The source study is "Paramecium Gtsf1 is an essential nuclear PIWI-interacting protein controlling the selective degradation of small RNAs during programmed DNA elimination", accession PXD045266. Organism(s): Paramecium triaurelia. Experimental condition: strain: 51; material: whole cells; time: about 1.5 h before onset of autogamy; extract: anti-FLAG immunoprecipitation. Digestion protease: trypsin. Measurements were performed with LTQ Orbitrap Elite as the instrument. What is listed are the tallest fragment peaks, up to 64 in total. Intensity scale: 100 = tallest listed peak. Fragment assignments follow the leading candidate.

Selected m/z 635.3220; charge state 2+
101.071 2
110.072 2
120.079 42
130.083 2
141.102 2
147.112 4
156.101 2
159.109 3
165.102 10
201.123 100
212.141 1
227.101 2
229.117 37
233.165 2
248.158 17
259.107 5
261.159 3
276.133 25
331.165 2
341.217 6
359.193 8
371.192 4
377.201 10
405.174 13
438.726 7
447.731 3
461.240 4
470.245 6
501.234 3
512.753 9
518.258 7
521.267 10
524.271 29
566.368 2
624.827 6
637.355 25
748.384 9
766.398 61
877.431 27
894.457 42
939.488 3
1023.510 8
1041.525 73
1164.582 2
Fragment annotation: 147.11 [y1], 248.16 [y2], 377.20 [y3], 524.27 [y4], 637.36 [y5], 766.40 [y6], 894.46 [y7], 447.73 [y7^2], 1041.53 [y8], 521.27 [y8^2], 229.12 [b2], 359.19 [y3-H2O], 748.38 [y6-H2O], 877.43 [y7-NH3], 438.73 [y7-H2O^2], 1023.51 [y8-H2O], 512.75 [y8-NH3^2], 201.12 [a2], 233.17 [int IF-CO], 261.16 [int IF], 276.13 [int FQ], 371.19 [int QEI], 405.17 [int FQE], 518.26 [int IFQE], 101.07 [imm(Q)], 120.08 [imm(F)]
Sequence: DIFQEIFETK
Chance of being right: 0.99
PTMs: none
Mass error: +0.5 ppm
Neutral mass: 1268.629 Da
Order not fixed by the main ion series: D1-I2